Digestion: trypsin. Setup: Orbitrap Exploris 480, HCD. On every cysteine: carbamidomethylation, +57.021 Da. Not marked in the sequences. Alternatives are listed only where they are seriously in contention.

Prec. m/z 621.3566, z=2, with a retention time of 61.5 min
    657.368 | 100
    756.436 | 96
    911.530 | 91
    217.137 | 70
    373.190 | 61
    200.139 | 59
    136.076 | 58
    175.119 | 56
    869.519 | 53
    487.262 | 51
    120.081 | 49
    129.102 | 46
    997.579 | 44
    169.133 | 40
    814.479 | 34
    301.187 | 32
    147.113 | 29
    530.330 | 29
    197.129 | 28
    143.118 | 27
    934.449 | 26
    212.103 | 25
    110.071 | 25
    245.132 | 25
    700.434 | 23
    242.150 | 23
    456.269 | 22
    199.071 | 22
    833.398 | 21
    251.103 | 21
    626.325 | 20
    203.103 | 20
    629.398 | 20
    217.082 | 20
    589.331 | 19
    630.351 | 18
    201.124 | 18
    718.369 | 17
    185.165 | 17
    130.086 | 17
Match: MIQIVGIGPGTR (firm)
Modifications: none
Calculated mass: 1240.6962 Da
Explained intensity: 39%
Backbone bonds with an ion: 6 of 11
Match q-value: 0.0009
Fragment annotation:
- 175.12: y1
- 487.26: y5
- 657.37: y7
- 756.44: y8
- 869.52: y9
- 997.58: y10
- 245.13: b2
- 373.19: b3
- 217.14: a2
- 212.10: GPG internal
Likely interfering peptide: GGVTEAVIAQTDETLEAR, charge 3, m/z 620.65; its peaks: y5 589.33, y6 718.37, y7 833.40, y8 934.45